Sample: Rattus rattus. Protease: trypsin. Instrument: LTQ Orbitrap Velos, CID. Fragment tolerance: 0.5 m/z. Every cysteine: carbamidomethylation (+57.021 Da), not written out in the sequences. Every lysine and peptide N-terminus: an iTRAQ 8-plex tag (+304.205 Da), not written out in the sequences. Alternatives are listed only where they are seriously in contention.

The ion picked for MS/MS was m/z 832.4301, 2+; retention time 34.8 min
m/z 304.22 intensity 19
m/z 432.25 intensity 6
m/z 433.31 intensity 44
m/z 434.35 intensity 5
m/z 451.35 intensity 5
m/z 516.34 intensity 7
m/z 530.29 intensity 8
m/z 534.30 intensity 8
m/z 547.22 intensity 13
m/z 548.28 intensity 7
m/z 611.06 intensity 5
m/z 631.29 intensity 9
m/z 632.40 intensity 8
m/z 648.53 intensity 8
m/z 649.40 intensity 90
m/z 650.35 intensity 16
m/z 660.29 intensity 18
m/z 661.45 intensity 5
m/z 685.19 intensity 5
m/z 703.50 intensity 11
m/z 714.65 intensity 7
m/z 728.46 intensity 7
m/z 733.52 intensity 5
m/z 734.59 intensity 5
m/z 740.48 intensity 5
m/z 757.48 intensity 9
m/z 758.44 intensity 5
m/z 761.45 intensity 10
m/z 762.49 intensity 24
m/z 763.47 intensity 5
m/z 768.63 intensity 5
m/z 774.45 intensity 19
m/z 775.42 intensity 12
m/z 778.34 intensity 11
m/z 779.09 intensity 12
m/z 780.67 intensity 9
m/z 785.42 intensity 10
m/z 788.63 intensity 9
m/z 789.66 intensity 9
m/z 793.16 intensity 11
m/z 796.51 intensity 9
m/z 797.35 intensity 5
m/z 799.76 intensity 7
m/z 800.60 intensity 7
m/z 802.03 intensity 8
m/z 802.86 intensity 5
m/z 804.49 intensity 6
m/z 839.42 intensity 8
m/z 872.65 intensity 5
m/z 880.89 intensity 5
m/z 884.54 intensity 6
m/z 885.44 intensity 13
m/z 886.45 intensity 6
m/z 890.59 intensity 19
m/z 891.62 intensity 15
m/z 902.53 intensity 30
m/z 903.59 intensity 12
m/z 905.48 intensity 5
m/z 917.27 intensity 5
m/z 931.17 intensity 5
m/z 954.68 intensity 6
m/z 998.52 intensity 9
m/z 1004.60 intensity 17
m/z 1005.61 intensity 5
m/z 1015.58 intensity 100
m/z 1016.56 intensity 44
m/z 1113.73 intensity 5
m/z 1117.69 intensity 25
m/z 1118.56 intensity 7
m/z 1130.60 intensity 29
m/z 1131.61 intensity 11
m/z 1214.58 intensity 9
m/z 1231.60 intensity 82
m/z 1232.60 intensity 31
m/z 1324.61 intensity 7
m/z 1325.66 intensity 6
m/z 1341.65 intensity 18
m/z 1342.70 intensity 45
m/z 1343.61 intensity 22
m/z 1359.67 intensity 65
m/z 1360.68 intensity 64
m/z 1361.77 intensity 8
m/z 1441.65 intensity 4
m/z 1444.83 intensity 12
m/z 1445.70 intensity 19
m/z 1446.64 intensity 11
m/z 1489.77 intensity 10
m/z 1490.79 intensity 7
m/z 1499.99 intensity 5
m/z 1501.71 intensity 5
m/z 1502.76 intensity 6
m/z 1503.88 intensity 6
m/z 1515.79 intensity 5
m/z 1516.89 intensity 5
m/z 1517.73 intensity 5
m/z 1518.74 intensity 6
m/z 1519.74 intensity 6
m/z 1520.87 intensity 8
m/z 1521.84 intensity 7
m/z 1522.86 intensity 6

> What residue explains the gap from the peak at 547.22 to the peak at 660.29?
Gap 113.07: leucine or isoleucine (L/I), residue mass 113.08.

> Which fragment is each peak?
- 304.22: y2
- 547.22: y4
- 660.29: y5
- 774.45: y6
- 902.53: y7
- 1015.58: y8
- 1130.60: y9
- 1231.60: y10
- 534.30: b2
- 649.40: b3
- 762.49: b4
- 890.59: b5
- 1004.60: b6
- 1117.69: b7
- 1489.77: b10
- 530.29: y4-NH3
- 757.48: y6-NH3
- 884.54: y7-H2O
- 885.44: y7-NH3
- 998.52: y8-NH3
- 1214.58: y10-NH3
- 516.34: b2-H2O
- 631.29: b3-H2O
- 872.65: b5-H2O
- 1342.70: b9-H2O
- 734.59: a4
- 433.31: y3 or b1
- 650.35: b3 isotope
- 661.45: y5 isotope
- 758.44: y6-NH3 isotope
- 763.47: b4 isotope
- 775.42: y6 isotope
- 886.45: y7-NH3 isotope
- 903.59: y7 isotope
- 1005.61: b6 isotope
- 1016.56: y8 isotope
- 1118.56: b7 isotope
- 1131.61: y9 isotope
- 1232.60: y10 isotope
- 1343.61: b9-H2O isotope
- 1490.79: b10 isotope

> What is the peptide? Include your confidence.
  QTDIQNLNEER (99%)

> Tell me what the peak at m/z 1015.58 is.
Ion y8 is the peak at m/z 1015.58: the last 8 residues (IQNLNEER), charge 1+.

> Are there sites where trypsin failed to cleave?
None present.

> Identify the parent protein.
Meiosis regulator for oocyte development (Mios, D3Z9C0, Rattus norvegicus), residues 481 to 491; number of other genes with the same peptide: 1.

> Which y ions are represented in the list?
y2, y4, y5, y6, y7, y8, y9 and y10.